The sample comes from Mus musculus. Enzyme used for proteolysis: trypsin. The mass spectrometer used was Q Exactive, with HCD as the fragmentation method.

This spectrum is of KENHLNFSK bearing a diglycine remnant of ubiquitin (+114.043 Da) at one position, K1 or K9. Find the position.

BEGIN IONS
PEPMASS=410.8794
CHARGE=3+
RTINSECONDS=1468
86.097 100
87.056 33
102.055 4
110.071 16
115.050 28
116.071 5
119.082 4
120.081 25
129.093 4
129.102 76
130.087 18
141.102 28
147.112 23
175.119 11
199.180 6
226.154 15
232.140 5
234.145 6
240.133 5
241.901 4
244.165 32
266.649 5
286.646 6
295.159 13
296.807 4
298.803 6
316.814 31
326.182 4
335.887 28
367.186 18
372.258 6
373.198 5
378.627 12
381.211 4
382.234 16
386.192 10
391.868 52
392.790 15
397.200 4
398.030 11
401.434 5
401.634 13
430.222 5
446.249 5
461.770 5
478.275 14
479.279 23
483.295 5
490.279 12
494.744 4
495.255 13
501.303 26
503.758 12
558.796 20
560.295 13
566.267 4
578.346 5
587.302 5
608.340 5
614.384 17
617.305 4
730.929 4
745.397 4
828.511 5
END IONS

Compatible with y1 at 147.112, y2 at 234.145 and y5 at 608.340: K1. Not compatible: K9. The site is K1, and the peptide is written K(+114.04)ENHLNFSK.

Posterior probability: 0.99
Ions assigned: 86.097 imm. L/I, 87.056 imm. N, 102.055 imm. E, 110.071 imm. H, 120.081 imm. F, 129.102 y1-H2O, 130.087 y1-NH3, 147.112 y1, 234.145 y2, 373.198 y6^2, 381.211 y3, 430.222 y7^2, 494.744 y8^2, 495.255 y4, 608.340 y5, 745.397 y6